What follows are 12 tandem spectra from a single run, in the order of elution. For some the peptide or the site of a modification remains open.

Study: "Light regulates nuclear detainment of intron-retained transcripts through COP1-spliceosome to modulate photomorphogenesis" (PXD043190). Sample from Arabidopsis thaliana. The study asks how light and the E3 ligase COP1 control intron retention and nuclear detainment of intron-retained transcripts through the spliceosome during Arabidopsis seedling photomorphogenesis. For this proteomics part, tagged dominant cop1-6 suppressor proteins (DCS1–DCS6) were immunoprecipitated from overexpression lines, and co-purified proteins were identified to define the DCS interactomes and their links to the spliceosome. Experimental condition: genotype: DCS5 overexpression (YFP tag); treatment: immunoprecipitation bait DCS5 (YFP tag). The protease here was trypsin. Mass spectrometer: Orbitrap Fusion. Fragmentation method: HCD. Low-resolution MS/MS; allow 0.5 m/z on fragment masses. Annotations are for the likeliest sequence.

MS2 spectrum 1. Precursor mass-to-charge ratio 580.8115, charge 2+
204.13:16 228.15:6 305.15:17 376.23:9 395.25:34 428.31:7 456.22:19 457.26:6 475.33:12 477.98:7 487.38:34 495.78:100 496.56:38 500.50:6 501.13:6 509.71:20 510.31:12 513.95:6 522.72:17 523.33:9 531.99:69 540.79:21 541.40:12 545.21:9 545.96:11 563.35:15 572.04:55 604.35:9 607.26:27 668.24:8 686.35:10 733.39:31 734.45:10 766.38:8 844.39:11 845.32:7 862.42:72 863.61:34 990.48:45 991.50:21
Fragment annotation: 204.13 -> y2+, 305.15 -> y3+, 376.23 -> y4+, 428.31 -> b4+, 475.33 -> y5+, 495.78 -> y9++, 545.21 -> y10++, 572.04 -> p-H2O++, 604.35 -> y6+, 668.24 -> b6-H2O+, 686.35 -> b6+, 733.39 -> y7+, 734.45 -> y7+ isotope, 844.39 -> y8-H2O+, 862.42 -> y8+, 863.61 -> y8+ isotope, 990.48 -> y9+, 991.50 -> y9+ isotope
Leading candidate: AVKEEEVATGK
Certainty: near certain
Competing matches: -
PTMs: none
Mass error: -0.0 ppm
Explained intensity: 55%
Cleavages seen: 9 of 10

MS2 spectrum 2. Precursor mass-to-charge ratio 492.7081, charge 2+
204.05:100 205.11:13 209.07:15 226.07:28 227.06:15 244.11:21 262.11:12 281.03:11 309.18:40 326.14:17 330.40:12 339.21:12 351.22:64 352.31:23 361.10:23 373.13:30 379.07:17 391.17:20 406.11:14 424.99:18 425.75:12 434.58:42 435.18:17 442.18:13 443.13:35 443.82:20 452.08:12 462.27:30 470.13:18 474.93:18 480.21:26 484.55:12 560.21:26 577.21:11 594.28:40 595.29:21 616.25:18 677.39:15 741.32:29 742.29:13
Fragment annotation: 204.05 -> y2+, 226.07 -> b2-H2O+, 244.11 -> b2+, 351.22 -> y3+, 373.13 -> b3-H2O+, 391.17 -> b3+, 462.27 -> y4-H2O+, 480.21 -> y4+, 594.28 -> y5+, 616.25 -> b5-H2O+, 741.32 -> y6+, 742.29 -> y6+ isotope
Leading candidate: ENM[+15.9949]NEFGK
Certainty: near certain
Competing matches: -
PTMs: oxidation on M3
Mass error: -0.2 ppm
Explained intensity: 45%
Cleavages seen: 5 of 7

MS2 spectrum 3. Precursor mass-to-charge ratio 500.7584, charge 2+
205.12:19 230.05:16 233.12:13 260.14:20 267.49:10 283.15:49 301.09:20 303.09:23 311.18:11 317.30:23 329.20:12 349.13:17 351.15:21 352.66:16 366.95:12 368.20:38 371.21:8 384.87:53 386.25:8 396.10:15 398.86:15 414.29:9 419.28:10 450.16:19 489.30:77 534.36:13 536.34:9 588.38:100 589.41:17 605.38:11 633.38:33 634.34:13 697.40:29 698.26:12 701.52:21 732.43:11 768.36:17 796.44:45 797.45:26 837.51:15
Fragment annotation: none
Leading candidate: no reliable match

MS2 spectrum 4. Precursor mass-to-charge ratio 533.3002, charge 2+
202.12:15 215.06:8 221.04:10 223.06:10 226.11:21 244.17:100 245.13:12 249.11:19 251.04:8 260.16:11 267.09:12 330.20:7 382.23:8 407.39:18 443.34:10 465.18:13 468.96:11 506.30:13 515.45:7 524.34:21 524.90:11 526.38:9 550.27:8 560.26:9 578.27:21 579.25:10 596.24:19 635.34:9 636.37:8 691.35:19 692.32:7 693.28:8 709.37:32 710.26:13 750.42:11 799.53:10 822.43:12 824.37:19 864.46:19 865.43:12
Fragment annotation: 226.11 -> y2-H2O+, 244.17 -> y2+, 249.11 -> b2-H2O+, 267.09 -> b2+, 382.23 -> b3+, 465.18 -> b4-H2O+, 468.96 -> y8++, 524.34 -> p-H2O++, 578.27 -> b5-H2O+, 579.25 -> b5-H2O+ isotope, 596.24 -> b5+, 691.35 -> b6-H2O+, 709.37 -> b6+, 710.26 -> b6+ isotope, 799.53 -> y7+, 822.43 -> b7+
Leading candidate: EHDTILIPK
Certainty: near certain
Competing matches: -
PTMs: none
Mass error: -0.7 ppm
Explained intensity: 57%
Cleavages seen: 6 of 8

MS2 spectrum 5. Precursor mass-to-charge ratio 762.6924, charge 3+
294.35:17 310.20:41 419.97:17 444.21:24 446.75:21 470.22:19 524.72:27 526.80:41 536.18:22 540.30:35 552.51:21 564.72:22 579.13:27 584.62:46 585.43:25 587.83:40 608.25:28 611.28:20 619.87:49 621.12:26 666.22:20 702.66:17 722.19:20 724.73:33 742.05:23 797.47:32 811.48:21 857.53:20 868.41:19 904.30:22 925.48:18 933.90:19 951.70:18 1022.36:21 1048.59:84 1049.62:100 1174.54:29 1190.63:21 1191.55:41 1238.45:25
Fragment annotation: 310.20 -> y2+, 524.72 -> y9++, 536.18 -> b5-NH3+, 584.62 -> b10++ or b16+++, 619.87 -> b11++, 666.22 -> b6-H2O+, 724.73 -> y19+++, 811.48 -> b15++, 1022.36 -> y18++, 1048.59 -> y9+, 1190.63 -> y11+, 1238.45 -> b11+
Leading candidate: DKGHDMHM[+15.9949]QAAPSQAELLYK
Certainty: toss-up
Competing matches: DKGHDM[+15.9949]HMQAAPSQAELLYK (toss-up)
The doubt is over which residue is modified.

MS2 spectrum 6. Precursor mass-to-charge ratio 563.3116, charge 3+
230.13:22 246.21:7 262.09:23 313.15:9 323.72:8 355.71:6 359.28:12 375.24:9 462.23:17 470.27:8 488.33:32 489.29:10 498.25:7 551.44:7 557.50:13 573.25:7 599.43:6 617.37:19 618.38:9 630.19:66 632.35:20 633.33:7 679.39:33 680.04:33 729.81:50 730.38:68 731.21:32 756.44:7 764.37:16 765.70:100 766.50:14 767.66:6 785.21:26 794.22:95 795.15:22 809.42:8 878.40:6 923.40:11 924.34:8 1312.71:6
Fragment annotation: 230.13 -> b3+, 262.09 -> y2+, 313.15 -> b4-H2O+, 375.24 -> y3+, 462.23 -> y4+, 470.27 -> b9-H2O++, 573.25 -> y10++, 630.19 -> y11++, 632.35 -> y6+, 633.33 -> y6+ isotope, 679.39 -> y12++, 730.38 -> y13++, 756.44 -> y14-H2O++, 765.70 -> y14++, 794.22 -> y15++
Leading candidate: TGATVIREEVGLSLDK
Certainty: near certain
Competing matches: -
PTMs: none
Mass error: -1.3 ppm
Explained intensity: 57%
Cleavages seen: 10 of 15

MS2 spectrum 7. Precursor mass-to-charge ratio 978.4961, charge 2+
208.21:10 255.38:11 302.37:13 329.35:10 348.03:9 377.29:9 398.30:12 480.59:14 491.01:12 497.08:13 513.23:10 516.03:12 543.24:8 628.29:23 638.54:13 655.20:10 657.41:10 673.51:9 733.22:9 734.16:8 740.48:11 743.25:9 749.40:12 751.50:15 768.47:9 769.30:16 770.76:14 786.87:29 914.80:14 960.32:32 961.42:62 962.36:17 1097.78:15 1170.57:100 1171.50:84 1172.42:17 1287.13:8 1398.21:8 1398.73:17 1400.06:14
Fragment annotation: 377.29 -> y3+, 655.20 -> b7-H2O+, 673.51 -> b7+, 749.40 -> y7+, 768.47 -> b8-H2O+, 769.30 -> b8-NH3+, 960.32 -> y10+, 1170.57 -> y12+, 1171.50 -> y12+ isotope
Leading candidate: GEGTTLNLPLPGGSGDIAMR
Certainty: very likely
Competing matches: -
PTMs: none
Mass error: -0.3 ppm
Explained intensity: 38%
Cleavages seen: 5 of 19

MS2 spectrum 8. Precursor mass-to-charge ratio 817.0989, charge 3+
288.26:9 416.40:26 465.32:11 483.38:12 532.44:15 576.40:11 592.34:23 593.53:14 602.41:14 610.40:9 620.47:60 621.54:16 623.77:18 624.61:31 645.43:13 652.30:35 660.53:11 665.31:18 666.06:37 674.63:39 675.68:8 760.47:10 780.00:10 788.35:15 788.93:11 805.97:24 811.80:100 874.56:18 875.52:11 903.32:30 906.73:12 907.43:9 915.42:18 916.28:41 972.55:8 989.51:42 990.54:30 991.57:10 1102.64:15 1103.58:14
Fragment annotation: none
Leading candidate: no confident match

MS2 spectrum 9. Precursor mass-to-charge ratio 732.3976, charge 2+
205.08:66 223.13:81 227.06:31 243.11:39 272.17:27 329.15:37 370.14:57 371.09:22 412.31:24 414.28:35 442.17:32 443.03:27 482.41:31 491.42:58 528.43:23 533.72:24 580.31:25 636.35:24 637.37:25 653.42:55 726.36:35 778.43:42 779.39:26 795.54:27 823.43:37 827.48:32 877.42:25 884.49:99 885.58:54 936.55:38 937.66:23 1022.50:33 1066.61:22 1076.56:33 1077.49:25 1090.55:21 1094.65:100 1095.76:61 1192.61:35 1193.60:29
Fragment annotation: 205.08 -> y2-H2O+, 223.13 -> y2+, 272.17 -> b3+, 329.15 -> b4+, 370.14 -> y3+, 414.28 -> a5+ or b8++, 442.17 -> b5+, 491.42 -> b10++, 580.31 -> y5+, 637.37 -> y6+, 653.42 -> y12++, 827.48 -> b8+, 877.42 -> y8-NH3+, 884.49 -> b9+, 885.58 -> b9+ isotope, 1022.50 -> y9+, 1066.61 -> a11+, 1076.56 -> b11-H2O+, 1077.49 -> b11-H2O+ isotope, 1094.65 -> b11+, 1095.76 -> b11+ isotope, 1192.61 -> y11+, 1193.60 -> y11+ isotope
Leading candidate: SALGLKEQGPLFGF
Certainty: near certain
Competing matches: -
PTMs: none
Mass error: -0.9 ppm
Explained intensity: 68%
Cleavages seen: 9 of 13

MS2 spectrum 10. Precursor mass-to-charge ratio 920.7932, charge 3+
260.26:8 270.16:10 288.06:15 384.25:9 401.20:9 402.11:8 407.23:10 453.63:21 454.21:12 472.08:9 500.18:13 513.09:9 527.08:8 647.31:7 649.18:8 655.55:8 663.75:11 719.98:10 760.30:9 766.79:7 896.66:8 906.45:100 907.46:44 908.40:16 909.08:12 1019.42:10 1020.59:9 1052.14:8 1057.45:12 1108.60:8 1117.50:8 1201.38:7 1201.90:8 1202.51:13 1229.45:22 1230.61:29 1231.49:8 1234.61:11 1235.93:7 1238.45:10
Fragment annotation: 260.26 -> y2+, 270.16 -> b3-H2O+, 288.06 -> b3+, 407.23 -> y3+, 453.63 -> y8++, 527.08 -> b6-H2O+, 663.75 -> b12++, 766.79 -> y14++, 906.45 -> y8+, 907.46 -> y8+ isotope, 1019.42 -> y9+, 1108.60 -> y19++, 1201.90 -> y21++, 1229.45 -> b11+, 1234.61 -> y11+
Leading candidate: TADAGENWDRIPLSSQLPGDMVFIK
Certainty: very likely
Competing matches: -
PTMs: none
Mass error: -0.4 ppm
Explained intensity: 53%
Cleavages seen: 10 of 24

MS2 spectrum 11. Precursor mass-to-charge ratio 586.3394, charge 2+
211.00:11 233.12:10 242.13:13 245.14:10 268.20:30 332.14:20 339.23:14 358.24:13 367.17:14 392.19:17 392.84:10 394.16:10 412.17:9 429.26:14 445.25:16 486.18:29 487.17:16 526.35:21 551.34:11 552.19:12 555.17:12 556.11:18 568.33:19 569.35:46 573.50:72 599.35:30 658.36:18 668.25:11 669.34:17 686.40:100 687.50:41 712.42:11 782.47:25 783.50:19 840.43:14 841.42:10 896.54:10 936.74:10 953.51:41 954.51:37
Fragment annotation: 332.14 -> b3+, 445.25 -> b4+, 486.18 -> y5+, 599.35 -> y6+, 658.36 -> a6+, 669.34 -> b6-NH3+, 686.40 -> b6+, 687.50 -> b6+ isotope, 840.43 -> y8+, 896.54 -> b8+, 953.51 -> b9+
Leading candidate: SPFIQIPLGVT
Certainty: near certain
Competing matches: -
PTMs: none
Mass error: -0.5 ppm
Explained intensity: 39%
Cleavages seen: 6 of 10

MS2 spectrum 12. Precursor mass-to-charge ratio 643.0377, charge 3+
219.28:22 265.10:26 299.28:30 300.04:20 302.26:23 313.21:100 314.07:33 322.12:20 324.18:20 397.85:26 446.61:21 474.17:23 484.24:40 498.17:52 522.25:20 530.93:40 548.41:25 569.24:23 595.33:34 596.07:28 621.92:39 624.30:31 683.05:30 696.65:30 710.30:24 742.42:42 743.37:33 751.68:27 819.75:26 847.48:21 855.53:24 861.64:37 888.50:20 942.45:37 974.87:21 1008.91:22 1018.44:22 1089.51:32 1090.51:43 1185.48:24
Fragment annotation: 313.21 -> b3+, 621.92 -> b12++, 742.42 -> y7+, 751.68 -> y14++, 855.53 -> y8+, 1018.44 -> y9+, 1089.51 -> y10+, 1185.48 -> b11+
Leading candidate: IAQIPVSEAYLGRVINAL
Certainty: very likely
Competing matches: -
PTMs: none
Mass error: -1.3 ppm
Explained intensity: 26%
Cleavages seen: 7 of 17
Protein match: ATP synthase subunit alpha, chloroplastic (atpA, P56757)
Location: 95-112
Organism: Arabidopsis thaliana